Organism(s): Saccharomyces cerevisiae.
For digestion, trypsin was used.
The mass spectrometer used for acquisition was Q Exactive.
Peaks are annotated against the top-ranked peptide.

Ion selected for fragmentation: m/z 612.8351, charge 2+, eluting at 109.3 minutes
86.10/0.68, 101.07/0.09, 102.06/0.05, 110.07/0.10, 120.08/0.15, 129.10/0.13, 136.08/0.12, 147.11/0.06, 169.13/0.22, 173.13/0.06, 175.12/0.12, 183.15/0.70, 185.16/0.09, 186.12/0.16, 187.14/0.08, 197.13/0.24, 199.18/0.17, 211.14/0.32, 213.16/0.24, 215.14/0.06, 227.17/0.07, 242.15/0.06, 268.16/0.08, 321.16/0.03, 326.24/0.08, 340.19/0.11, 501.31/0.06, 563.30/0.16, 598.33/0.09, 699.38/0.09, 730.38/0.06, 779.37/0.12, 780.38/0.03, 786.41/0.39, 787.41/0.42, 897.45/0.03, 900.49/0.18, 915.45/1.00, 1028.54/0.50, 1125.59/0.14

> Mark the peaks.
175.12: y1 | 598.33: y4 | 699.38: y5 | 786.41: y6 | 915.45: y7 | 1028.54: y8 | 1125.59: y9 | 563.30: y9²⁺ | 197.13: b2 | 321.16: y2-NH3 | 169.13: a2 | 183.15: int. PI-CO | 211.14: int. PI | 340.19: int. PIE | 86.10: immonium L/I | 102.06: immonium E | 120.08: immonium F | 136.08: immonium Y

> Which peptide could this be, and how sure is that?
VPIESTFLYR (almost certain)

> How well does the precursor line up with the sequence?
A theoretical m/z of 612.8348 puts the error at +0.5 ppm.

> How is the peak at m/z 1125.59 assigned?
m/z 1125.59 = y9; the last 9 residues (PIESTFLYR), charge 1+.